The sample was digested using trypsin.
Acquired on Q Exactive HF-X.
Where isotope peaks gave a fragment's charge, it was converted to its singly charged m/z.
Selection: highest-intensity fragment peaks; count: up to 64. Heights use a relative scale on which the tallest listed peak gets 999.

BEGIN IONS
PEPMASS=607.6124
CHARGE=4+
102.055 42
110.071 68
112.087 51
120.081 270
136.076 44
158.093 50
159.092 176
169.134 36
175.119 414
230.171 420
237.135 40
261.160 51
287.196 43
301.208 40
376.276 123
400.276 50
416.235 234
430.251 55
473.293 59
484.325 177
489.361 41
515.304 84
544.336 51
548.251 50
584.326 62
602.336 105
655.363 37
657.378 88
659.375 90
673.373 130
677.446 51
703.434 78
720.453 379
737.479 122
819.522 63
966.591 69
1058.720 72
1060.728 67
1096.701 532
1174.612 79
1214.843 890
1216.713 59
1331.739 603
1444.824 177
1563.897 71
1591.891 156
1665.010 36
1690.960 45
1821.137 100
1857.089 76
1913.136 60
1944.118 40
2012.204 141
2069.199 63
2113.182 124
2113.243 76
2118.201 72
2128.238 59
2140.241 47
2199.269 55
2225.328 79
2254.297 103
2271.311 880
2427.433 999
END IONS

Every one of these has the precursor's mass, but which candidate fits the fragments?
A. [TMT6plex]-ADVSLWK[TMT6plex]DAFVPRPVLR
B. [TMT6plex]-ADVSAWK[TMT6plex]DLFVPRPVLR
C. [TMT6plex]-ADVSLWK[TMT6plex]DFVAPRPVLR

B
Matches (b and y ions) = 14 for A, 18 for B and 12 for C.

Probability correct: 99%
Identified fragments: 112.09 (R-NH3 immonium), 120.08 (F immonium), 158.09 (y1-NH3), 159.09 (W immonium), 175.12 (y1), 230.17 (whole tag), 261.16 (int. LF), 301.21 (b1), 416.24 (b2), 473.29 (int. K[TMT6plex]D), 484.33 (y4), 515.30 (b3), 584.33 (b4-H2O), 602.34 (b4), 655.36 (b5-H2O), 659.38 (int. WK[TMT6plex]D), 673.37 (b5), 720.45 (y6-NH3), 737.48 (y6), 819.52 (y7-NH3), 966.59 (y8-NH3), 1096.70 (y9), 1216.71 (b7), 1331.74 (b8), 1444.82 (b9), 1563.90 (a10), 1591.89 (b10), 1690.96 (b11), 1913.14 (y14), 1944.12 (b13), 2012.20 (y15), 2140.24 (b15), 2427.43 (prec)